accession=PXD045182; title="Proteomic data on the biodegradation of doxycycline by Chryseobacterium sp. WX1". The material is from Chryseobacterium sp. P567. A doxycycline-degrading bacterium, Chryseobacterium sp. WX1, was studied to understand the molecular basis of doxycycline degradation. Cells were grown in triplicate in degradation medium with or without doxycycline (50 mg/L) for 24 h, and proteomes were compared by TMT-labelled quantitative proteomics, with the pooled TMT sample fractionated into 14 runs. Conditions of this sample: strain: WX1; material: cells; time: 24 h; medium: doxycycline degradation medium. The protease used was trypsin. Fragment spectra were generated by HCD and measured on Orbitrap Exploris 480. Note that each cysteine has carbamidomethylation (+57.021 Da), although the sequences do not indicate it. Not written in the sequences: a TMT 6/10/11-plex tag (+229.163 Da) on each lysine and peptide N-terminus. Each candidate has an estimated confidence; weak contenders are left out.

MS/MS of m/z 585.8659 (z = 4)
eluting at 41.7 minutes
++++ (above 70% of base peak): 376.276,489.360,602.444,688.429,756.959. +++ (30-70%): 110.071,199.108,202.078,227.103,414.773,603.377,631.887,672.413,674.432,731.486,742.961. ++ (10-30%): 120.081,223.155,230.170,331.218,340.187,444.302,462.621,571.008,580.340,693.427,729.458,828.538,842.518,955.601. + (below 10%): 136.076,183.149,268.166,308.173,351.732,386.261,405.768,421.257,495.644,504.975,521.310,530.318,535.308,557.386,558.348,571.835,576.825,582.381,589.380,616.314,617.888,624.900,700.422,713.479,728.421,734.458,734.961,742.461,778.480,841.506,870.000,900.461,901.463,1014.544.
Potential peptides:
- TIIDLGIHGLHPELIKI 98%
Mass error: -0.1 ppm
Intensity explained: 38%
Bond coverage: 12 of 16
Measured neutral mass: 2339.434 Da
Specificity: one end was not made by the enzyme
Order not fixed by the main ion series: G9-L10, P12-L14, K16-I17
Ion assignments: 489.36 y2; 602.44 y3; 624.90 y9(2+); 693.43 y10(2+); 462.62 y10(3+); 778.48 y12(2+); 331.22 b1; 444.30 b2; 557.39 b3; 672.41 b4; 842.52 b6; 955.60 b7; 631.89 b10(2+); 700.42 b11(2+); 870.00 b14(2+); 580.34 b14(3+); 308.17 internal GIH; 340.19 internal PEL; 421.26 internal LGIH; 713.48 internal ELIK; 110.07 immonium H; 230.17 intact tag